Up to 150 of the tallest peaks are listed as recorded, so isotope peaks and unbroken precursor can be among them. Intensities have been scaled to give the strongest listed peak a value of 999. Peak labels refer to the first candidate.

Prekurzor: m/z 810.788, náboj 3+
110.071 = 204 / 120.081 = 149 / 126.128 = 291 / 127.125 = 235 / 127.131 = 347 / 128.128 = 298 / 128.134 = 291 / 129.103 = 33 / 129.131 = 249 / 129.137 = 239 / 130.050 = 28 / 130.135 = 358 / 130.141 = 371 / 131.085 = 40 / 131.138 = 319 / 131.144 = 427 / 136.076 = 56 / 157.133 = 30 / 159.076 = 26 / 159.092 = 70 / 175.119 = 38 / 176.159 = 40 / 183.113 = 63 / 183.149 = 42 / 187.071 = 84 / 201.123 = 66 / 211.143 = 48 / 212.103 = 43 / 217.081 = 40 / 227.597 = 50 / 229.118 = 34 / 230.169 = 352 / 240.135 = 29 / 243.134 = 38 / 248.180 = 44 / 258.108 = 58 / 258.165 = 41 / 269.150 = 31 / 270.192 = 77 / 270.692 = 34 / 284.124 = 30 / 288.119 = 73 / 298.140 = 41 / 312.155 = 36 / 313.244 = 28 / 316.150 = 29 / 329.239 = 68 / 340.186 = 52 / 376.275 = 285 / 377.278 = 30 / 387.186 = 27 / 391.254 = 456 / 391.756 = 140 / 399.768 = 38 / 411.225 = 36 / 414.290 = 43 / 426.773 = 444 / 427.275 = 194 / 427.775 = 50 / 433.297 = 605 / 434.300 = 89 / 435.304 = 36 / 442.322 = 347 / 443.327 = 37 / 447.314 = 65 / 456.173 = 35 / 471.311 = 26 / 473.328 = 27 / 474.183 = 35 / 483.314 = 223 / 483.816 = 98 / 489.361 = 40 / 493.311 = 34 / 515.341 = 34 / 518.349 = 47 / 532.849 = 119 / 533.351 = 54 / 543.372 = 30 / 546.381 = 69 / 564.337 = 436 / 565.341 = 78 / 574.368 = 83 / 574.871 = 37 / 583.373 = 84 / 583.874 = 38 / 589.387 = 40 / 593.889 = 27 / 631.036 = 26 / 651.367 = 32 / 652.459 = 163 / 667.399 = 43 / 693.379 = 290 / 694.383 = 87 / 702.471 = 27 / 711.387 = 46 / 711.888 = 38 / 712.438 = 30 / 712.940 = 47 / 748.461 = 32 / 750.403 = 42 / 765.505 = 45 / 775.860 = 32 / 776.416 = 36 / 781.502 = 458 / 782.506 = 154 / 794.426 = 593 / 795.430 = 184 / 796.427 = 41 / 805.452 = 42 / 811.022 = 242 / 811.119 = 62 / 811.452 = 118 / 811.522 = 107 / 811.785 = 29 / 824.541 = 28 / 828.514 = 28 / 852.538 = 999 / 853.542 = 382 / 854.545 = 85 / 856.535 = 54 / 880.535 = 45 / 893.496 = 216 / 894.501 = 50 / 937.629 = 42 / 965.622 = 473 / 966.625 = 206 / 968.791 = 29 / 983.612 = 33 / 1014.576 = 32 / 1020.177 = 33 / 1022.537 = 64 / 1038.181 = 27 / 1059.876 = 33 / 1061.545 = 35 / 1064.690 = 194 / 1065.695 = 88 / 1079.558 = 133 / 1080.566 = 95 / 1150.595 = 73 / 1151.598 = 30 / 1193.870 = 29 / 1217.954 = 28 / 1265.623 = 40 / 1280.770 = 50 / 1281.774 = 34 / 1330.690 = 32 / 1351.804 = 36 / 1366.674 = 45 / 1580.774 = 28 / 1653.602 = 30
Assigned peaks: {"376.275": "y1", "433.297": "y2", "564.337": "y3", "693.379": "y4", "794.426": "y5", "893.496": "y6", "1022.537": "y7", "1079.558": "y8", "1150.595": "y9", "1265.623": "y10", "1366.674": "y11", "329.239": "b1", "442.322": "b2", "652.459": "b4", "781.502": "b5", "852.538": "b6", "965.622": "b7", "1064.690": "b8", "1280.770": "b10", "1351.804": "b11", "776.416": "y5-H2O", "1061.545": "y8-H2O", "824.541": "a6", "937.629": "a7", "159.076": "internal DA-CO", "183.113": "internal VT-H2O", "183.149": "internal LP-CO", "187.071": "internal DA", "201.123": "internal VT", "211.143": "internal LP", "217.081": "internal TD", "229.118": "internal EV", "243.134": "internal LE", "258.108": "internal AGE", "288.119": "internal TDA", "298.140": "internal VTD-H2O", "316.150": "internal VTD", "340.186": "internal PLE", "387.186": "internal VTDA", "411.225": "internal PLEA", "230.169": "cleaved tag", "126.128": "tag reporter", "127.125": "tag reporter", "127.131": "tag reporter", "128.128": "tag reporter", "128.134": "tag reporter", "129.131": "tag reporter", "129.137": "tag reporter", "130.135": "tag reporter", "130.141": "tag reporter", "131.138": "tag reporter", "131.144": "tag reporter", "377.278": "y1 13C", "434.300": "y2 13C", "435.304": "y2 13C2", "443.327": "b2 13C", "565.341": "y3 13C", "694.383": "y4 13C", "782.506": "b5 13C", "795.430": "y5 13C", "796.427": "y5 13C2", "853.542": "b6 13C", "854.545": "b6 13C2", "894.501": "y6 13C", "966.625": "b7 13C", "1065.695": "b8 13C", "1080.566": "y8 13C", "1151.598": "y9 13C", "1281.774": "b10 13C"}
Top hit: (+229.16)-VLPLEALVTDAGEVTEMGK(+229.16)
ID confidence: 0.99
Other possibilities: none
Chemical formula: C102[13C]8H186N22[15N]2O34S | Explained intensity: 70% | Backbone bonds with an ion: 17 of 18 | Observed mass: 2429.342 Da

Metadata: The analysed material came from Mus musculus. Sample details: strain: C57BL/6N; sex: male and female mixed in TMT set. The protein sample was treated with trypsin for digestion. How were the spectra acquired? On Orbitrap Exploris 240, using HCD.